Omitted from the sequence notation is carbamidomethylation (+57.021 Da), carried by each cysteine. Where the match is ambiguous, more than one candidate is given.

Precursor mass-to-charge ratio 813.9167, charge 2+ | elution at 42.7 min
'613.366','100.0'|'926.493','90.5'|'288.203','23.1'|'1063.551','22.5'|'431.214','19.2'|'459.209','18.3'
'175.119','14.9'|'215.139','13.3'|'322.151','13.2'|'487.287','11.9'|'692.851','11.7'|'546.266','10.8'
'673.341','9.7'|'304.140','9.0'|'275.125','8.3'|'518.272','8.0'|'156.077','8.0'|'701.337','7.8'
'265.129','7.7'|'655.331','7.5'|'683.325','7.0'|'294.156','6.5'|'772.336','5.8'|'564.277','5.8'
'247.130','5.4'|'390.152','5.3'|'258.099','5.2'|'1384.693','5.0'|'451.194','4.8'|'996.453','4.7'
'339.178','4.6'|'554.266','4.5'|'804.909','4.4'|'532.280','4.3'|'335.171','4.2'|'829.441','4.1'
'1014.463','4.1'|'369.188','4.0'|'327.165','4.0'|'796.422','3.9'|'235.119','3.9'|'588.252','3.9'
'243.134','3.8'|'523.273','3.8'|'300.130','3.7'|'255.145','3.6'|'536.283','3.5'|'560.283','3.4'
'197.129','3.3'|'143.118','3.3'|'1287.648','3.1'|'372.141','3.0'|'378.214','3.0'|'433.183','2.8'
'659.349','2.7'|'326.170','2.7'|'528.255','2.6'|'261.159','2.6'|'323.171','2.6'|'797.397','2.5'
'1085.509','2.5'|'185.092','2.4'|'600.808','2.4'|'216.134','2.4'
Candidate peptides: {"EIPSHHPTDPVELR": "99%"}
Theoretical neutral mass: 1625.8162 Da | Intensity explained: 74% | Precursor neutral mass: 1625.819 Da | Order taken from the database: E1-I2, T8-D9, P10-E12
Fragment assignments: 175.119 y1, 185.092 int(PS), 197.129 int(PV), 215.139 a2, 235.119 int(HP), 243.134 b2, 247.130 int(HH-CO), 275.125 int(HH), 288.203 y2, 304.140 int(PSH-H2O), 322.151 int(PSH), 326.170 int(PVE), 451.194 int(HPTD), 459.209 int(PSHH), 523.273 y9-H2O²⁺, 532.280 y9²⁺, 536.283 a5, 546.266 b5-H2O, 564.277 b5, 600.808 y10²⁺, 613.366 y5, 673.341 a6, 683.325 b6-H2O, 692.851 y12²⁺, 701.337 b6, 804.909 precursor-H2O²⁺, 829.441 y7, 926.493 y8, 996.453 b9-H2O, 1014.463 b9, 1063.551 y9, 1287.648 y11, 1384.693 y12

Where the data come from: Species of origin: Homo sapiens. Protein digestion was performed with trypsin. Fragmentation by HCD.